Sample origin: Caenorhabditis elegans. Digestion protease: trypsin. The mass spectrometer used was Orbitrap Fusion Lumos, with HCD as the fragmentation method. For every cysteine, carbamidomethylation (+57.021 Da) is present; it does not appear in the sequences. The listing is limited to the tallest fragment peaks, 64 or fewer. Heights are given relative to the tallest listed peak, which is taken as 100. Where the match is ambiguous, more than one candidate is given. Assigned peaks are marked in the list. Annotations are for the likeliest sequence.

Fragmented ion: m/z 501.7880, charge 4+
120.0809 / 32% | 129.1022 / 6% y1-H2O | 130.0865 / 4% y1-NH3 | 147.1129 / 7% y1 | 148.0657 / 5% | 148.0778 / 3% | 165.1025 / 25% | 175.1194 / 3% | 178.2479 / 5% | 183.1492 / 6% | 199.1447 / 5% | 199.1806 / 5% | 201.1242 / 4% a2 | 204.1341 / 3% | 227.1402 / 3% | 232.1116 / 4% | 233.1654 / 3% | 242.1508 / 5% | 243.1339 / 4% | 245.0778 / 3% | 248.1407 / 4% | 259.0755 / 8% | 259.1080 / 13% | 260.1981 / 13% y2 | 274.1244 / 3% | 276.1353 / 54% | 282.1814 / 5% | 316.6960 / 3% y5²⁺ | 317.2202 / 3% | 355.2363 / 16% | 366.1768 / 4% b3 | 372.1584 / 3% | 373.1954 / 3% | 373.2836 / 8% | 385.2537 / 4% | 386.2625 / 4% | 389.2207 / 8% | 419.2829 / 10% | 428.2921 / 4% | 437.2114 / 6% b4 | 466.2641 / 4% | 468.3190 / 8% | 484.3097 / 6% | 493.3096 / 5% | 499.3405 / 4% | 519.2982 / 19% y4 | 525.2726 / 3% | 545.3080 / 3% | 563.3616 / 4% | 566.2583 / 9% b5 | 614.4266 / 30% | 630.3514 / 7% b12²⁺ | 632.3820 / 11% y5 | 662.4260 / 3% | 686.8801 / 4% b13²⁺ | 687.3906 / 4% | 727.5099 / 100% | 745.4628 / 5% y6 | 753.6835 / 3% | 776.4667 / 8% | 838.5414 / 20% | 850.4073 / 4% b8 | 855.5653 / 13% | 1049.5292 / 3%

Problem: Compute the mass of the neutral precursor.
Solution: Take the m/z, subtract 1.00728, multiply what remains by 4, and you get 2003.123 Da.

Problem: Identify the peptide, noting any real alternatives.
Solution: DIHAEIGNKPIALLCVLK
P(correct): 0.99
Looks chimeric with: FQIIQILK, 2+, precursor 501.82. Ions: b2 276.14, y3 373.28, b3 389.22, y5 614.43, y6 727.51, y7 855.57